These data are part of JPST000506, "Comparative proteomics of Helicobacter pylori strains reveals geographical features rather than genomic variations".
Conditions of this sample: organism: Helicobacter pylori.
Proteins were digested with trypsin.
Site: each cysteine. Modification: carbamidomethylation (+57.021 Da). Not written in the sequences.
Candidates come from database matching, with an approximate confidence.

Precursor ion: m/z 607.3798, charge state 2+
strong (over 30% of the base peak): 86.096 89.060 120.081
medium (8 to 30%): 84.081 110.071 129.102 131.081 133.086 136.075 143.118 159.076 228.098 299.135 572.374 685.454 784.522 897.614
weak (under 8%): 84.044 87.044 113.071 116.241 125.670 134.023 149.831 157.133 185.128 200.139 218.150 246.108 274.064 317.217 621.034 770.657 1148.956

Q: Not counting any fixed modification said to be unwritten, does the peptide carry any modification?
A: No, nothing to report.

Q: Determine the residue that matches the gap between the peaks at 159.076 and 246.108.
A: The distance between the peaks is 87.032, which fits the residue mass of serine (S), 87.032.

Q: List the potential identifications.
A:
* ASSALVLAALVAK (confident)

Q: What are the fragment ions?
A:
L/I immonium: 86.096
y7+: 685.454
y8+: 784.522
b4-H2O+: 299.135
y6+: 572.374
b2+: 159.076
b3-H2O+: 228.098
K-NH3 immonium: 84.081
y9+: 897.614
y1-H2O+: 129.102
a2+: 131.081
y2+: 218.150
y2-H2O+: 200.139
y3+: 317.217
int. AL-CO: 157.133
int. AL: 185.128
b3+: 246.108

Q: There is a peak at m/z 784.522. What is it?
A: Peak m/z 784.522 -> y8+: the last 8 residues (VLAALVAK), charge 1+.

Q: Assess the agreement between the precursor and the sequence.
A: Error +0.7 ppm vs. calculated m/z 607.3794.

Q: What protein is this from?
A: UDP-N-acetylglucosamine 1-carboxyvinyltransferase (murA, P56189, Helicobacter pylori), residues 375 to 387.

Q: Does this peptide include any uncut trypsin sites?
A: No missed cleavages.